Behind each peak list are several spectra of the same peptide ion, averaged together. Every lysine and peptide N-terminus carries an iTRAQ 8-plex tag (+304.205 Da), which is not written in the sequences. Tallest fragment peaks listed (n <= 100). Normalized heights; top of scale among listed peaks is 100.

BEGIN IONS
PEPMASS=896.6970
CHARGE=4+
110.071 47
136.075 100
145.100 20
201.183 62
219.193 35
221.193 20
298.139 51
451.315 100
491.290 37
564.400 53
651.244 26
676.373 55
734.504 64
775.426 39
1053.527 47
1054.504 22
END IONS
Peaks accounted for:
| m/z | ion |
|---|---|
| 451.315 | y1 +K |
| 564.400 | y2 +L |
| 734.504 | y4 +GL |
| 491.290 | b1 +W |
| 676.373 | b3 +AN |
| 1053.527 | b6 +VYD |
| 298.139 | internal EPA |
| 651.244 | internal PDDHW |
| 110.071 | immonium H |
| 136.075 | immonium Y |
Match: WANVYDPDDHWPEPAEYTDMIGLLK
Conf.: 0.90
Mods: only the fixed ones; Formula: C151[13C]14H239N37[15N]2O48S; Calculated monoisotopic mass: 3582.7591 Da; Bonds covered: 6 of 24; From protein: Photosynthetic NDH subunit of subcomplex B 1, chloroplastic (PNSB1, Q9S9N6); Location: 168-192; Organism: Arabidopsis thaliana; Order not fixed by the main ion series: A2-N3, V4-D6, P7-I21, G22-L23

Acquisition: Sample from Arabidopsis thaliana. Fragmentation type: HCD.